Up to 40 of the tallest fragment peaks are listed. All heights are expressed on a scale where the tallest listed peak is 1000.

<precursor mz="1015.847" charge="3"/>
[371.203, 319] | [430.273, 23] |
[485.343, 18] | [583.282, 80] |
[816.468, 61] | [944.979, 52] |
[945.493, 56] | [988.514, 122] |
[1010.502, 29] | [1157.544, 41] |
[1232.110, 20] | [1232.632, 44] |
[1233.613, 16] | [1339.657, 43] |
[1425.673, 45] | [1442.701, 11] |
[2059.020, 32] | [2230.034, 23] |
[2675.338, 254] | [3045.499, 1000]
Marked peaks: 371.203: b3; 430.273: y4; 583.282: b5; 816.468: y7; 944.979: y17^2; 988.514: y9; 1157.544: b11; 1232.110: y23^2; 1339.657: b13-18; 1425.673: y13-17; 1442.701: y13; 2230.034: b21; 2675.338: y25; 3045.499: precursor
What it could be:
1) RVDPDGIFAADTVFVPLEDGDRTEALAR [0.90]
Modifications: none; Formula: C133H209N37O45; Calculated monoisotopic mass: 3044.5203 Da; Bond coverage: 7 of 27; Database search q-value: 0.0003; Protein match: 4-phosphopantoate--beta-alanine ligase (NVIE_011900, A0A060HPG3); Organism: Nitrososphaera viennensis; Measured neutral mass: 3044.519 Da; Stretches of unproven order: R1-D3, P4-D5, G6-D11, T12-V15, P16-D19, G20-D21, R22-E24, A25-R28

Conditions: The sample under study is from Nitrososphaera viennensis EN76. Recorded for this sample: strain: EN76; material: cells; treatment: copper limitation (TETA chelator); time: 13 days; extract: TRIzol protein extract. The protease used was trypsin. Acquisition was done on Q Exactive Plus. Fragments with a clear isotope pattern were recalculated as singly charged ions.